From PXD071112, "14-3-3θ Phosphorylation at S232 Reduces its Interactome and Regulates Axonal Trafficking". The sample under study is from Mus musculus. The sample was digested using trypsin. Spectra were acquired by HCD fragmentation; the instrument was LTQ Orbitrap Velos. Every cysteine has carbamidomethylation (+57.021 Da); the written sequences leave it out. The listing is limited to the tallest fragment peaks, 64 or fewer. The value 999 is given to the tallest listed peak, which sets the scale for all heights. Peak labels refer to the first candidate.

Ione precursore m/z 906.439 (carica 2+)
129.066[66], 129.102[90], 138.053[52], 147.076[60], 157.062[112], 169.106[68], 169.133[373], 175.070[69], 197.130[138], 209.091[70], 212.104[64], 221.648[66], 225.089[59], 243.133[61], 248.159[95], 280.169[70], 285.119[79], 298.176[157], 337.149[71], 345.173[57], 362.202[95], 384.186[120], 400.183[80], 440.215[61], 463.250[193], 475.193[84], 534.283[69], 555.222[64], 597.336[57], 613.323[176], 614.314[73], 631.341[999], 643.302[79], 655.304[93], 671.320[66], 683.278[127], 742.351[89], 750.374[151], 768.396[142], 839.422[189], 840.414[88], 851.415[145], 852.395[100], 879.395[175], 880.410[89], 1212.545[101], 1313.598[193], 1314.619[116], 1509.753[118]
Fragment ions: 248.16 is y_2 +TK; 362.20 is y_3 +N; 463.25 is y_4 +T; 534.28 is y_5 +A; 631.34 is y_6 +P; 768.40 is y_7 +H; 839.42 is y_8 +A; 1509.75 is y_14; 175.07 is b_2 +SS; 400.18 is b_4 +QP; 129.10 is y_1-H2O; 345.17 is y_3-NH3; 613.32 is y_6-H2O; 614.31 is y_6-NH3; 157.06 is b_2-H2O; 285.12 is b_3-H2O; 147.08 is a_2; 298.18 is int PVT; 384.19 is int PATN; 475.19 is int VTCN; 671.32 is int PVTCNV
Top hit: SSQPVTCNVAHPATNTK [confident, 99%]
Elemental formula: C74H122N24O27S
Calculated monoisotopic mass: 1810.8632 Da
Bonds covered: 10 of 16
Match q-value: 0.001
Peptide ends: one end was not made by the enzyme
Order taken from the database: V5-V9, T16-K17